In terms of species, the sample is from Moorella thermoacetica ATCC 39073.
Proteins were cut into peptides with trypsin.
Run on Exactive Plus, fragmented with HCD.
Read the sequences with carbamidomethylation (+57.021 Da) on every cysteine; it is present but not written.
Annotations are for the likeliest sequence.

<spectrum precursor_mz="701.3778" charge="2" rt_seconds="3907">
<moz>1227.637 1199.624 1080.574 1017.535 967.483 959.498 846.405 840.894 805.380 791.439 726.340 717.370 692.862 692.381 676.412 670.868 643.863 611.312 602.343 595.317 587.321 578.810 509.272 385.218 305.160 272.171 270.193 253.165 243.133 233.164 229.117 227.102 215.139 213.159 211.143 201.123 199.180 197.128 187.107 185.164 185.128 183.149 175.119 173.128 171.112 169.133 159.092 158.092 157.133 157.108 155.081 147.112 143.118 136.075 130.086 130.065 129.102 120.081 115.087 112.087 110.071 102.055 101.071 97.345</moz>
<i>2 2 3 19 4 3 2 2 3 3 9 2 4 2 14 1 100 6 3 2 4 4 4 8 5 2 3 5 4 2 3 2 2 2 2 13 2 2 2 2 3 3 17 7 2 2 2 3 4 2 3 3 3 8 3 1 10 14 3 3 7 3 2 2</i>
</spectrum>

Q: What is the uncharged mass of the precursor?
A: Evaluating 2 × (m/z − 1.00728) gives 1400.741 Da.

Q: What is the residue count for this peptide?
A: 12 residues.

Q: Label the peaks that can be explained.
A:
ion	m/z
y1 +R	175.119
y6	676.412
y7 +D	791.439
y9 +PE	1017.535
y9 2+	509.272
y10 2+ +R	587.321
y11 2+ +I	643.863
b2 +DI	229.117
b3 +R	385.218
b5 +PE	611.312
b6 +D	726.340
b9 +LAG	967.483
b10 +I	1080.574
b11 +F	1227.637
y1-H2O	157.108
y1-NH3	158.092
y2-NH3	305.160
y10-NH3 2+	578.810
a2	201.123
parent-NH3 2+	692.862
internal GI-CO	143.118
internal LA-CO	157.133
internal GI	171.112
internal LA	185.128
internal PE	227.102
internal IR	270.193
imm. E	102.055
imm. R-NH3	112.087
imm. F	120.081

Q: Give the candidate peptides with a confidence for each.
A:
  DIRPEDLAGIFR [secure, 99%]

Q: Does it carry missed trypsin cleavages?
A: None were missed.